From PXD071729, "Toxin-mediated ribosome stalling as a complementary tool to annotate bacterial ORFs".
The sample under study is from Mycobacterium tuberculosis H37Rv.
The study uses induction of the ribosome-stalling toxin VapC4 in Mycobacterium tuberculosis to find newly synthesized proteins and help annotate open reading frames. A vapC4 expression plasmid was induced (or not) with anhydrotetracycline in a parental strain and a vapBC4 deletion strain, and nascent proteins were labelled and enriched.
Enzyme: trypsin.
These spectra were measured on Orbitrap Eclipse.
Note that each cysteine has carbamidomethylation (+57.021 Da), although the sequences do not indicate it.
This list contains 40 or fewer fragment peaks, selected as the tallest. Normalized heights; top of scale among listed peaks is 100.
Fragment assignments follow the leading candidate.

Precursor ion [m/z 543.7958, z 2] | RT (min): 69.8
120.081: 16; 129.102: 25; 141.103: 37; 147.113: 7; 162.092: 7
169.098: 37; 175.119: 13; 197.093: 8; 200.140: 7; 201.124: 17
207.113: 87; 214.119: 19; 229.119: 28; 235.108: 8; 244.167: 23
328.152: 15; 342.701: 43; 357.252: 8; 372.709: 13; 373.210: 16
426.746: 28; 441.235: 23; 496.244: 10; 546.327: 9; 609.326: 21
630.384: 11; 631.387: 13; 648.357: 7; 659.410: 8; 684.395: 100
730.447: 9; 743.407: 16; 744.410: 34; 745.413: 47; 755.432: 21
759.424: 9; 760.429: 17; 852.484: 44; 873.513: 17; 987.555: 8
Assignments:
147.113	y1
244.167	y2
357.252	y3
684.395	y6
342.701	y6^2
755.432	y7
852.484	y8
426.746	y8^2
235.108	b2
129.102	y1-H2O
207.113	a2
141.103	int. PA-CO
169.098	int. PA
328.152	int. PTE
441.235	int. PTEL
496.244	int. PAPTE
609.326	int. PAPTEL
120.081	imm. F
Peptide call: SFPAPTELPK
Conf.: confident
Other contenders: -
Modifications: none | Molecular formula: C51H79N11O15 | Theoretical neutral mass: 1085.5757 Da | Share of listed intensity explained: 62% | Backbone bonds with an ion: 6 of 9 | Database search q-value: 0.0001 | Observed mass: 1085.577 Da